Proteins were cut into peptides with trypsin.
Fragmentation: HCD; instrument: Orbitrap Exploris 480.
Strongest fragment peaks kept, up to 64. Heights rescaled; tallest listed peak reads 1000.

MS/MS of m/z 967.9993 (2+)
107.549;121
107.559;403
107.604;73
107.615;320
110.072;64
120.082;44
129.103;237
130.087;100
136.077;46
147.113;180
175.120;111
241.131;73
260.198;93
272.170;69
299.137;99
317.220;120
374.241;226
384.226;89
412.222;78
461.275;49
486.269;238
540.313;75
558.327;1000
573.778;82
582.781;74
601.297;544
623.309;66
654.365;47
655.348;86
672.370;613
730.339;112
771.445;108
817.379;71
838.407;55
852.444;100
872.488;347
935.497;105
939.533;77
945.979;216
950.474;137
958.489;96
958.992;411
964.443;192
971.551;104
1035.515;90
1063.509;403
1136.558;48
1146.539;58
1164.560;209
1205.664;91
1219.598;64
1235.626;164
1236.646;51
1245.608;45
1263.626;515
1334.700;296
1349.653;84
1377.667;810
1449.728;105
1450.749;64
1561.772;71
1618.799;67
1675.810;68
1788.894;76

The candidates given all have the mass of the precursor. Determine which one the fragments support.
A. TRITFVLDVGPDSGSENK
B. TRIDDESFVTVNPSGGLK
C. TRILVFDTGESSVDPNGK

Choice B (TRIDDESFVTVNPSGGLK). b and y ion matches: 2 for A, 27 for B and 2 for C.

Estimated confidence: 0.99
Peak assignments: immonium F (120.082), y1-H2O (129.103), y1-NH3 (130.087), y1 (147.113), b2-NH3 (241.131), y2 (260.198), NPS internal (299.137), y3 (317.220), y4 (374.241), TVNP internal (412.222), y5 (461.275), b4 (486.269), y6-H2O (540.313), y6 (558.327), b10-H2O++ (573.778), b10++ (582.781), b5 (601.297), b11-H2O++ (623.309), y7-H2O (654.365), y7-NH3 (655.348), y7 (672.370), b6 (730.339), y8 (771.445), b7 (817.379), b16++ (838.407), y9 (872.488), prec-H2O++ (958.992), b8 (964.443), y10 (971.551), a9 (1035.515), b9 (1063.509), a10 (1136.558), b10-H2O (1146.539), b10 (1164.560), y12 (1205.664), a11 (1235.626), b11-H2O (1245.608), b11 (1263.626), y13 (1334.700), b12 (1377.667), y14 (1449.728), b14 (1561.772), b16 (1675.810), b17 (1788.894)